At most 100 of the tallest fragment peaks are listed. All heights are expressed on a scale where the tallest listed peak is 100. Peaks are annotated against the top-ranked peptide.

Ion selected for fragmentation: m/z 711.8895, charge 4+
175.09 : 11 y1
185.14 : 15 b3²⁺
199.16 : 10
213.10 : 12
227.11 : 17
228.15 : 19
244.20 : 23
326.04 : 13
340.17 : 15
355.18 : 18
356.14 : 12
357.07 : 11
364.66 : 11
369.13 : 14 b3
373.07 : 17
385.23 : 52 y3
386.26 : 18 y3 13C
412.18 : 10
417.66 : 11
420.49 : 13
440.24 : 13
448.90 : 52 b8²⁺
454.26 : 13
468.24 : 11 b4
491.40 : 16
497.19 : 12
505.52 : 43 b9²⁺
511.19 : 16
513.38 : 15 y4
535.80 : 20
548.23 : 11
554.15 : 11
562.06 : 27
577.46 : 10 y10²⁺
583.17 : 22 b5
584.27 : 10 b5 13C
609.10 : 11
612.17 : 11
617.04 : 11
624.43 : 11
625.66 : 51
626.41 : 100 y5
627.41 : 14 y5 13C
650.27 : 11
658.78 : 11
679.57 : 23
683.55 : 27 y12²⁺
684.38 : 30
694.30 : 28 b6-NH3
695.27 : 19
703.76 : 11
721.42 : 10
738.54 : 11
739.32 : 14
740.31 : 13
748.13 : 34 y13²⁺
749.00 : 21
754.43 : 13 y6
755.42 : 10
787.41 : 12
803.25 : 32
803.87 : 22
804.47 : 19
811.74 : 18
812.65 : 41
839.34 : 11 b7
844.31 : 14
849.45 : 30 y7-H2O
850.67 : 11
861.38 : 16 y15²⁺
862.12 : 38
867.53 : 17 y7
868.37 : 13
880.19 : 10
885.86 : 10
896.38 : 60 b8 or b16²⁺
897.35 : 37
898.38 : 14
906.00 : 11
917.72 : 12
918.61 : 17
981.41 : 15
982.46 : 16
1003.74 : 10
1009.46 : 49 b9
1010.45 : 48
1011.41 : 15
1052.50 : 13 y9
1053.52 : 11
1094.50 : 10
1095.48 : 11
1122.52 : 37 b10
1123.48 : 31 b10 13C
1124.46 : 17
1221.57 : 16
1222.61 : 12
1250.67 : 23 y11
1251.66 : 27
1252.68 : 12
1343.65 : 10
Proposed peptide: RPDVDQQGLLVQEDPTGQLQLKPLR selected as M+1 (60%) / RPDVDQQGLLVQ[+0.9840]EDPTGQLQLKPLR (25%)
Protein: Xin actin-binding repeat-containing protein 1 (XIRP1, Q702N8); Residues: 837-861; Species: Homo sapiens; Observed mass: 2843.529 Da (M+1 peak)

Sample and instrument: In terms of species, the sample is from Homo sapiens. Recorded for this sample: material: skeletal muscle biopsy; clinical group: healthy (no neuromuscular disorder); extract: whole tissue protein lysate, tryptic digest. Protein cleavage by trypsin. Fragmentation was carried out by HCD, with Orbitrap Fusion Lumos as the instrument. The fragment scans are low resolution (about ±0.5 m/z).